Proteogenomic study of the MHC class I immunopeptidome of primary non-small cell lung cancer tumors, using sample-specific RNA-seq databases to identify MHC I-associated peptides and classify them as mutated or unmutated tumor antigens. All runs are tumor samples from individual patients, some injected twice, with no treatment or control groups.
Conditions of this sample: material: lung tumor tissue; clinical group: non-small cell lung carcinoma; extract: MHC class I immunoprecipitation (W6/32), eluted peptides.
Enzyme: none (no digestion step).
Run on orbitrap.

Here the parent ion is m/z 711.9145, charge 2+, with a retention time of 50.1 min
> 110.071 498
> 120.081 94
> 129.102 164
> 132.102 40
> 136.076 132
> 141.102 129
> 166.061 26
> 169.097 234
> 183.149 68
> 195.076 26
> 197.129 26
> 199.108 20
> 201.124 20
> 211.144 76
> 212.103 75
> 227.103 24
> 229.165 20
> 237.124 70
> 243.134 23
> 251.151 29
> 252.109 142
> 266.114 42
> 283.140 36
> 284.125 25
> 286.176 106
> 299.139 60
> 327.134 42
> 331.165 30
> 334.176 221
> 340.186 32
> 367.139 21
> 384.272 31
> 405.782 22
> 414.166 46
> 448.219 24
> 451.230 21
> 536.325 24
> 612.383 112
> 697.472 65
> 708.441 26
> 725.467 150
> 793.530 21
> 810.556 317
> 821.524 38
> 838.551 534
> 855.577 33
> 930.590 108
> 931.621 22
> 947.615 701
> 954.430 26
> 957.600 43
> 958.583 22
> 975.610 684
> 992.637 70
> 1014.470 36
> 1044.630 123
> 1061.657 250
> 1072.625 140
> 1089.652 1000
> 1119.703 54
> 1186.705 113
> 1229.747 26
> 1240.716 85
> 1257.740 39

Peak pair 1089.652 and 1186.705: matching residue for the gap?
Between the peaks lies a gap of 97.053, matching proline (P), for which the residue mass is 97.053.

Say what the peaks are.
* 110.071 = immonium H
* 120.081 = immonium F
* 141.102 = int PA-CO
* 169.097 = int PA
* 211.144 = b2-NH3
* 212.103 = int NP
* 237.124 = y2
* 243.134 = int EL
* 251.151 = int LH
* 252.109 = int HN
* 283.140 = int NPA
* 334.176 = y3
* 384.272 = b3
* 448.219 = y4
* 536.325 = b9-H2O(2+)
* 612.383 = b5
* 697.472 = a6
* 708.441 = b6-NH3
* 725.467 = b6
* 810.556 = a7
* 821.524 = b7-NH3
* 838.551 = b7
* 947.615 = a8
* 957.600 = b8-H2O
* 958.583 = b8-NH3
* 975.610 = b8
* 1061.657 = a9
* 1072.625 = b9-NH3
* 1089.652 = b9
* 1186.705 = b10
* 1229.747 = a11
* 1240.716 = b11-NH3
* 1257.740 = b11

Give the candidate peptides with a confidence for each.
1. KVRVELLHNPAF | 99%

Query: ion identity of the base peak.
The ion observed at m/z 1089.652 is b9. It represents the first 9 residues (KVRVELLHN), charge 1+.

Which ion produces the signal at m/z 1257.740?
The peak at m/z 1257.740 is the ion b11, which here means the first 11 residues (KVRVELLHNPA), charge 1+.